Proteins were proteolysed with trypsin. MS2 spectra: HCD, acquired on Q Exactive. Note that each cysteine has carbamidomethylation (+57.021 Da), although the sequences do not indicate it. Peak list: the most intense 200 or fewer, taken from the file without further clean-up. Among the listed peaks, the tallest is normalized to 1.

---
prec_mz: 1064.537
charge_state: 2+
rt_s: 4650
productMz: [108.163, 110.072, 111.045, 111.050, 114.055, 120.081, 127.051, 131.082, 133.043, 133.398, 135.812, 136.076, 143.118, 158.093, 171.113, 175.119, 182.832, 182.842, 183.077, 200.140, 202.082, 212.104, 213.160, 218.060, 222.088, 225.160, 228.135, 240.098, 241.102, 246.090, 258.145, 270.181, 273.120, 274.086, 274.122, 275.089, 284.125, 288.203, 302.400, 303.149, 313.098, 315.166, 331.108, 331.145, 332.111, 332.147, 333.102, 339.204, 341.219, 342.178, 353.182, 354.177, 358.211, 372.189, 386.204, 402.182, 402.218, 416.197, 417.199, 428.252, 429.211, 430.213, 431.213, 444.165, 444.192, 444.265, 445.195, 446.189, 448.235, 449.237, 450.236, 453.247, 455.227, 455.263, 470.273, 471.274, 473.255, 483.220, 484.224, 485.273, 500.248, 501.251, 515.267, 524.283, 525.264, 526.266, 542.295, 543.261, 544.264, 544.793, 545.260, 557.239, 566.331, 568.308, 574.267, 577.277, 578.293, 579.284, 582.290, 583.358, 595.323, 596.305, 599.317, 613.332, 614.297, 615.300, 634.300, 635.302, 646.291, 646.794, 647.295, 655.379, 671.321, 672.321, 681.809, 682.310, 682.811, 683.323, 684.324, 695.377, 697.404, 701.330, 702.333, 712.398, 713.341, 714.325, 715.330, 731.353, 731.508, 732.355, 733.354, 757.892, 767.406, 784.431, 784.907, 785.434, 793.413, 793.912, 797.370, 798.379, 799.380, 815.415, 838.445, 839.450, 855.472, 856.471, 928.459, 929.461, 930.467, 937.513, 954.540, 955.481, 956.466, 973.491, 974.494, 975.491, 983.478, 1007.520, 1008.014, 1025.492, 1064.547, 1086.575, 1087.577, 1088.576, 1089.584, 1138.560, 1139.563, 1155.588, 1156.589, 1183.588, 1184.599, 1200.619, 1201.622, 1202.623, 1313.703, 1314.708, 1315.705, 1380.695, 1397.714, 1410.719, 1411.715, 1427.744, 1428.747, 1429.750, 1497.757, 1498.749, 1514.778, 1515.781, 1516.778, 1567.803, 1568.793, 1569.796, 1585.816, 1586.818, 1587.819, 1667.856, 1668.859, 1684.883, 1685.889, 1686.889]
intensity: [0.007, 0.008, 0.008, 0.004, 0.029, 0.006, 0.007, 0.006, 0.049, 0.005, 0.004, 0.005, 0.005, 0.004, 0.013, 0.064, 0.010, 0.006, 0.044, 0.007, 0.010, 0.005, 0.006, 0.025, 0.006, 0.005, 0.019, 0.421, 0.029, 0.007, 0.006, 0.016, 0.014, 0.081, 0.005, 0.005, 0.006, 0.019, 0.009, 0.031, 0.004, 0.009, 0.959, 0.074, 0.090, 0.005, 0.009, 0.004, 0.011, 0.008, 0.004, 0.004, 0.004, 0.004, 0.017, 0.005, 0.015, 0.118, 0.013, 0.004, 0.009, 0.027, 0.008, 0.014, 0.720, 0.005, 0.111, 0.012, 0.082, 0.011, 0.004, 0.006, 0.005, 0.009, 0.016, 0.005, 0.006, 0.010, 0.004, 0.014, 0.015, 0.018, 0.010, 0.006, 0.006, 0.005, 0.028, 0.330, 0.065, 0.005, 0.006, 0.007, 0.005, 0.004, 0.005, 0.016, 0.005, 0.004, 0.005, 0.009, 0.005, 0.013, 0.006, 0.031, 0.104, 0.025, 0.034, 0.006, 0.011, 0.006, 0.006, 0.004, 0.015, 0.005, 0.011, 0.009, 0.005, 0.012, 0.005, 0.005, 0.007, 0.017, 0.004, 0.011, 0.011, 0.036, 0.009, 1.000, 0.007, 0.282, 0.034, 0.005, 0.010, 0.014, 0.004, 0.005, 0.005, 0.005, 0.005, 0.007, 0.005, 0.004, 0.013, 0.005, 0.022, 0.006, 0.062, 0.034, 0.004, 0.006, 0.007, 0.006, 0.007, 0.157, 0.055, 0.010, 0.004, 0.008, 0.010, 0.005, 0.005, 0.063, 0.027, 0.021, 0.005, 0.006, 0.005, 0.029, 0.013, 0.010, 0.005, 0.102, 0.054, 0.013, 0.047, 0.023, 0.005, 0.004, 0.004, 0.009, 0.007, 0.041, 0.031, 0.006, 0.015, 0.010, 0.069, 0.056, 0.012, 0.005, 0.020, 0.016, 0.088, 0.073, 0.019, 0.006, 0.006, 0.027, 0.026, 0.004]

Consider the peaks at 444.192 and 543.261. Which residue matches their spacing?
Gap: 99.069 | Match: valine (V) | Residue mass: 99.068

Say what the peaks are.
  175.119 y(1) +R
  288.203 y(2) +L
  448.235 y(3) +C
  577.277 y(4) +E
  634.300 y(5) +G
  731.353 y(6) +P
  973.491 y(7) +K(+114.04)
  1086.575 y(8) +L
  1200.619 y(9) +N
  1313.703 y(10) +L
  1427.744 y(11) +N
  1514.778 y(12) +S
  757.892 y(12)++
  1585.816 y(13) +A
  793.413 y(13)++
  1684.883 y(14) +V
  114.055 b(1) +(+42.01)-A
  274.086 b(2) +C
  331.108 b(3) +G
  444.192 b(4) +L
  543.261 b(5) +V
  614.297 b(6) +A
  701.330 b(7) +S
  928.459 b(9) +NL
  1155.588 b(11) +NL
  1397.714 b(12) +K(+114.04)
  158.093 y(1)-NH3
  713.341 y(6)-H2O
  714.325 y(6)-NH3
  955.481 y(7)-H2O
  956.466 y(7)-NH3
  1183.588 y(9)-NH3
  1410.719 y(11)-NH3
  1497.757 y(12)-NH3
  1567.803 y(13)-H2O
  1568.793 y(13)-NH3
  1667.856 y(14)-NH3
  313.098 b(3)-H2O
  683.323 b(7)-H2O
  797.370 b(8)-H2O
  1138.560 b(11)-NH3
  1380.695 b(12)-NH3
  246.090 a(2)
  416.197 a(4)
  515.267 a(5)
  143.118 internal GL-CO
  171.113 internal GL
  200.140 internal NL-CO
  202.082 internal SN
  213.160 internal LV
  218.060 internal CG
  228.135 internal NL
  258.145 internal VAS
  270.181 internal GLV
  273.120 internal ASN
  274.122 internal CL
  284.125 internal PGE
  315.166 internal SNL
  331.145 internal CGL
  341.219 internal LNL
  342.178 internal NLN
  372.189 internal VASN
  386.204 internal ASNL
  429.211 internal SNLN
  430.213 internal CGLV
  455.263 internal NLNL
  470.273 internal NLK(+114.04)
  526.266 internal K(+114.04)PGE
  557.239 internal PGECL
  583.358 internal LNLK(+114.04)
  133.043 Imm-C(cam)
  275.089 b(2) M+1
  332.111 b(3) M+1
  332.147 internal CGL M+1
  417.199 a(4) M+1
  431.213 internal CGLV M+1
  445.195 b(4) M+1
  449.237 y(3) M+1
  471.274 internal NLK(+114.04) M+1
  544.264 b(5) M+1
  615.300 b(6) M+1
  635.302 y(5) M+1
  684.324 b(7)-H2O M+1
  702.333 b(7) M+1
  715.330 y(6)-NH3 M+1
  732.355 y(6) M+1
  733.354 y(6) M+2
  793.912 y(13)++ M+1
  929.461 b(9) M+1
  930.467 b(9) M+2
  974.494 y(7) M+1
  975.491 y(7) M+2
  1087.577 y(8) M+1
  1088.576 y(8) M+2
  1089.584 y(8) M+3
  1139.563 b(11)-NH3 M+1
  1156.589 b(11) M+1
  1184.599 y(9)-NH3 M+1
  1201.622 y(9) M+1
  1202.623 y(9) M+2
  1314.708 y(10) M+1
  1315.705 y(10) M+2
  1411.715 y(11)-NH3 M+1
  1428.747 y(11) M+1
  1429.750 y(11) M+2
  1498.749 y(12)-NH3 M+1
  1515.781 y(12) M+1
  1516.778 y(12) M+2
  1569.796 y(13)-NH3 M+1
  1586.818 y(13) M+1
  1587.819 y(13) M+2
  1668.859 y(14)-NH3 M+1
  1685.889 y(14) M+1
  1686.889 y(14) M+2

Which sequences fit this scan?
{"(+42.01)-ACGLVASNLNLK(+114.04)PGECLR": "99%"}

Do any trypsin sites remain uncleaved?
Zero.

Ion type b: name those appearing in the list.
b1, b2, b3, b4, b5, b6, b7, b9, b11 and b12.